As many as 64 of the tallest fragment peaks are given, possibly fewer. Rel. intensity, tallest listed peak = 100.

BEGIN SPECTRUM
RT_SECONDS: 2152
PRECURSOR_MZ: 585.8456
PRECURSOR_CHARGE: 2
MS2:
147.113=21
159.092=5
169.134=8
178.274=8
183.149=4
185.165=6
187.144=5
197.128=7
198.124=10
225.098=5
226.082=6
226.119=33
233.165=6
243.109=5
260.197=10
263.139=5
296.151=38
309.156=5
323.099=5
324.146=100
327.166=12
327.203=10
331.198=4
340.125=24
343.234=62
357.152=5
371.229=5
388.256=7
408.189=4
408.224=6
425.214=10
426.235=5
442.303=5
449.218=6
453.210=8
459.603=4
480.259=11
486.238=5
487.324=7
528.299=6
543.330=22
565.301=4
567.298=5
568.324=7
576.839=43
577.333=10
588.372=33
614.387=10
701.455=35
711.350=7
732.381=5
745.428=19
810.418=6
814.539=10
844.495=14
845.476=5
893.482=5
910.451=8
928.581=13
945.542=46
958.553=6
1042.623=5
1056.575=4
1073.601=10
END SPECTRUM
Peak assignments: 147.113: y1; 260.197: y2; 388.256: y3; 487.324: y4; 588.372: y5; 701.455: y6; 814.539: y7; 928.581: y8; 1042.623: y9; 243.109: b2; 357.152: b3; 371.229: y3-17; 225.098: b2-18; 226.082: b2-17; 340.125: b3-17; 453.210: b4-17; 893.482: b8-18; 576.839: p-18^2; 577.333: p-17^2
Top hit: QNNLLTVQLK
Confidence in the match: high
Formula: C51H91N15O16; Calculated mass: 1169.6768 Da; Precursor error: -0.1 ppm; Share of listed intensity explained: 31%; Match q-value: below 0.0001; Precursor neutral mass: 1169.677 Da; Order not shown by the fragments: none

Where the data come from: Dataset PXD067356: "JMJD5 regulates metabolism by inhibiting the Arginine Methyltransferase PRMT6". The study covers Homo sapiens and Mus musculus. PAC digest on HILIC beads (KingFisher) with trypsin; nanoLC on 25 cm Aurora C18 column, 70 min gradient; Orbitrap Fusion Lumos, DIA mode (45 windows). Sample conditions: genotype: JMJD5 wild type. The enzyme used for digestion was trypsin. The instrument in this experiment was Orbitrap Fusion Lumos; ions were fragmented by HCD.